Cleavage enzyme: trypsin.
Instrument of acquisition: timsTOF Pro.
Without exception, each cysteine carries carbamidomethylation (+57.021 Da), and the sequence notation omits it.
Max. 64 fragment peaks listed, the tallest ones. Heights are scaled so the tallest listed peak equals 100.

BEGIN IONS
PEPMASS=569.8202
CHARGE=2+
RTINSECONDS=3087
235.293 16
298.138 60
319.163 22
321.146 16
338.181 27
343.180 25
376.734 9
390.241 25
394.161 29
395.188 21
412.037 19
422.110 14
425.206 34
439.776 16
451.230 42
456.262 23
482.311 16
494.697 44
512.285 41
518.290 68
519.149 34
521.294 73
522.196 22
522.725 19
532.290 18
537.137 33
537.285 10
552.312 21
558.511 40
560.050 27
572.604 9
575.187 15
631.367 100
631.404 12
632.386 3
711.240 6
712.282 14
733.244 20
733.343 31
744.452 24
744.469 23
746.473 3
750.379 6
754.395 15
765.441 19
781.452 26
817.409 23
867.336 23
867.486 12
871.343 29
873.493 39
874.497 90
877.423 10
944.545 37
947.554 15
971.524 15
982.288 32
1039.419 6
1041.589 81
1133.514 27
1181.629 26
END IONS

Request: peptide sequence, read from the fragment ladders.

For the precursor at m/z 569.8202 in charge state 2+, the neutral mass is 1137.626 Da.

The y ladder begins at 19.018 (water plus a proton) and is read from the C-terminus:
y? 518.290: +499.272 = unidentified residues
y? 631.367: +113.077 = L/I
y? 744.469: +113.102 = L/I
y? 873.493: +129.024 = E
y? 944.545: +71.052 = A
y? 1041.589: +97.044 = P
Interval from the last y ion to the full peptide (MH+): 97.04 = P

Reading, N- to C-terminus: PPAELL<gap 499.272> (unresolved stretches are given as masses). Leu and Ile weigh the same, so both are written L.

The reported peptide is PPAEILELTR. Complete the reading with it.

Gap 499.272 -> ELTR (499.275)
Whole peptide: calculated 1137.639 Da, measured 1137.626.

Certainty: 99%
Peak identities: y5 at 631.367, y9 at 1041.589, y9(2+) at 521.294, y4 at 518.290, int. PAE at 298.138, y9-H2O(2+) at 512.285, y7 at 873.493, y8 at 944.545, y6 at 744.469, b4 at 395.188